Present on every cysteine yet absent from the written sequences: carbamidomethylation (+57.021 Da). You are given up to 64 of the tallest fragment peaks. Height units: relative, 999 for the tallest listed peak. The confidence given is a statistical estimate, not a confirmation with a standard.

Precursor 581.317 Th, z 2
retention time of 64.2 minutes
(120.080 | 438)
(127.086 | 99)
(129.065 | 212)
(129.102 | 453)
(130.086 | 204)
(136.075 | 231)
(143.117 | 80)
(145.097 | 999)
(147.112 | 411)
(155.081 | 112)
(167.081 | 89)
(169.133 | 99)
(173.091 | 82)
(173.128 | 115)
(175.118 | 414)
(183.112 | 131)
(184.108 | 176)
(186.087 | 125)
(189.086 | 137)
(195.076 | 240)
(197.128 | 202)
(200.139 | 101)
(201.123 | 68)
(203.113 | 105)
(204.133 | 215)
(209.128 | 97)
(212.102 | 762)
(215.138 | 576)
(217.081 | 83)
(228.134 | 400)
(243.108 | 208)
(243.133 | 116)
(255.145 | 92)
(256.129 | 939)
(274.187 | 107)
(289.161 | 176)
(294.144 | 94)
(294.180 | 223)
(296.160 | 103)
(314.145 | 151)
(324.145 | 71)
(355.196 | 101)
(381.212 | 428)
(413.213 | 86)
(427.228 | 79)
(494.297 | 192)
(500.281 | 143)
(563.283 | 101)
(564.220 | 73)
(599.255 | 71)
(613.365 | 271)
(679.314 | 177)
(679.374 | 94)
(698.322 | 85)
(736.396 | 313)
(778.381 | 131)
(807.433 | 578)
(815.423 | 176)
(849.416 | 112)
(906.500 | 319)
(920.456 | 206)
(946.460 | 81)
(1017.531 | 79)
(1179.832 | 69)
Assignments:
ion	m/z
y1 +K	147.112
y2 +F	294.180
y3 +S	381.212
y4 +L	494.297
y6 +GQ	679.374
y7 +G	736.396
y8 +A	807.433
y9 +V	906.500
b2 +(+26)-TQ	256.129
b3 +V	355.196
y1-H2O	129.102
y1-NH3	130.086
y10-NH3	1017.531
a2	228.134
int AGG	186.087
int GGQ	243.108
int AGGQ	314.145
imm F	120.080
Candidates:
1. (+26)-TQVAGGQLSFK (85%)
Bonds covered: 8 of 10; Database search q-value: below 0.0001; Precursor neutral mass: 1160.619 Da; Order not shown by the fragments: T1-Q2, G6-Q7

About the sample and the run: Species sampled: Homo sapiens. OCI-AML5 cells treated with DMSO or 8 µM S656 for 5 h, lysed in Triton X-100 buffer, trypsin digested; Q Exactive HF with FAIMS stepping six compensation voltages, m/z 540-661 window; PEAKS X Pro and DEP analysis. Sample conditions: strain: OCI-AML5; material: cells. Proteins were digested with trypsin. Acquisition details: instrument Q Exactive HF, fragmentation HCD.